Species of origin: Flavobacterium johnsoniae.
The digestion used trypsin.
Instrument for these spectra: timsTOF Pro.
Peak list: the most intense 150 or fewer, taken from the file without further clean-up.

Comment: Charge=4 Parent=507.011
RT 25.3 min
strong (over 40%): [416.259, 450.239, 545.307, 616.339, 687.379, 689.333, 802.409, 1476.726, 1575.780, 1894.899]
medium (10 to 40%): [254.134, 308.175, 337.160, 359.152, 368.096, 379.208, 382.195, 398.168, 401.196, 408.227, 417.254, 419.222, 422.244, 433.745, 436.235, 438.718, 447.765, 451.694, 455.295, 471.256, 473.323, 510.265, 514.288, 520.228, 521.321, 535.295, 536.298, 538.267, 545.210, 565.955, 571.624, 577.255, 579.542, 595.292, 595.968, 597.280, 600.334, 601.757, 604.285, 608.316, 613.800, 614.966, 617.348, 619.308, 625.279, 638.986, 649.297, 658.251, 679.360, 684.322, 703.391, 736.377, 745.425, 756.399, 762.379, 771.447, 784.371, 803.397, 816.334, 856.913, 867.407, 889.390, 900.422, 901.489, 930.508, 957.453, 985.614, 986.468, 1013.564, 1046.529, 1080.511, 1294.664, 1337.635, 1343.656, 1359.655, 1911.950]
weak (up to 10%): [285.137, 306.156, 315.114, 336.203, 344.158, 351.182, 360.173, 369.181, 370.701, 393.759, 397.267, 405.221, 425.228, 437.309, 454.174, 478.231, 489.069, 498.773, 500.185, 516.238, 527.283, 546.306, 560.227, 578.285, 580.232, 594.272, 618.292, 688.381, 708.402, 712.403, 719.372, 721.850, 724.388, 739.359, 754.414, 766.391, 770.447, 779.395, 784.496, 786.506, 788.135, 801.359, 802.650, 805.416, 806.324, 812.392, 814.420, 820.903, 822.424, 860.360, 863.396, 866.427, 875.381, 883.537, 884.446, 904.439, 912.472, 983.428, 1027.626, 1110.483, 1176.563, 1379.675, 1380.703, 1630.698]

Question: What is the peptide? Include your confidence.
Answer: LGAAHVVNSMDKDAAEQIR
Confidence: firm, 99%
Alternative assignments: none close

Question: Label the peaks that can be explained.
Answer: 416.259 y3, 545.307 y4, 616.339 y5, 687.379 y6, 802.409 y7, 930.508 y8, 1176.563 y10, 689.333 y12^2, 1476.726 y13, 1575.780 y14, 856.913 y15^2, 571.624 y15^3, 595.292 y16^3, 1911.950 y18, 450.239 b5, 425.228 b9^2, 1359.655 y12-H2O, 779.395 y14-H2O^2, 1894.899 y18-NH3, 308.175 AHV internal, 336.203 HVV internal, 337.160 GAAH internal, 379.208 AAHV internal, 546.306 y4 13C, 617.348 y5 13C, 688.381 y6 13C

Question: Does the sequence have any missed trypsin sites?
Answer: 1 (after K12).

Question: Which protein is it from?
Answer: alcohol dehydrogenase (SAMN05444388_11243, A0A1M5TUD4), residues 211 to 229.

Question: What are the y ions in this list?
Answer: y3, y4, y5, y6, y7, y8, y10, y12, y13, y14, y15, y16 and y18.